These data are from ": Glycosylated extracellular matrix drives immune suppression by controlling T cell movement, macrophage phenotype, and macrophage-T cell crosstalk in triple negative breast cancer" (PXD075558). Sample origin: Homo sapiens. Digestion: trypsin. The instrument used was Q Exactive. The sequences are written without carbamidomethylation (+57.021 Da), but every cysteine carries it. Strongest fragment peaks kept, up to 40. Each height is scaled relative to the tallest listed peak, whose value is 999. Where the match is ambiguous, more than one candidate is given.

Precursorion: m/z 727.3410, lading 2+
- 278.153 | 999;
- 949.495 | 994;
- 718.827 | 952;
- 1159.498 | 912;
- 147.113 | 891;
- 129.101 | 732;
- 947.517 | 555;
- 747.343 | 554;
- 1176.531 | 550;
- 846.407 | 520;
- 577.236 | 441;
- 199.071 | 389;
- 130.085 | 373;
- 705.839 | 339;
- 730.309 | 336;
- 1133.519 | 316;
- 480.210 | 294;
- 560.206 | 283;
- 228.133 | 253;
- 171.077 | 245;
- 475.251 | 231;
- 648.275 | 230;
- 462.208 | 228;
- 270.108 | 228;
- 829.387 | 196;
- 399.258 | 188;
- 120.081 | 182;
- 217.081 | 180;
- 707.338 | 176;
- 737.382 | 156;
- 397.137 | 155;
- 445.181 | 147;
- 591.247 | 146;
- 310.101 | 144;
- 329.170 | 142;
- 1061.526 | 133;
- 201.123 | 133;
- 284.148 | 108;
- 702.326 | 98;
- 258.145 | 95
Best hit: [Carbamyl]-RFDDAVVQSDMK
Posterior probability: 0.85
Next best: something unlisted (0.15)
Modified residues: carbamylation on the N-terminus
Chemical formula: C60H96N18O22S
Bonds covered: 8 of 11
Organism: Homo sapiens
Order not shown by the fragments: R1-D3, S9-D10
Labelled peaks: {"147.113": "y1", "278.153": "y2", "480.210": "y4", "707.338": "y6", "462.208": "b3", "577.236": "b4", "648.275": "b5", "747.343": "b6", "846.407": "b7", "1176.531": "b10", "129.101": "y1-H2O", "130.085": "y1-NH3", "591.247": "y5-NH3", "329.170": "b2-H2O", "445.181": "b3-NH3", "560.206": "b4-NH3", "730.309": "b6-NH3", "829.387": "b7-NH3", "1159.498": "b10-NH3", "718.827": "parent-NH3²⁺", "228.133": "VQ internal", "120.081": "immonium F"}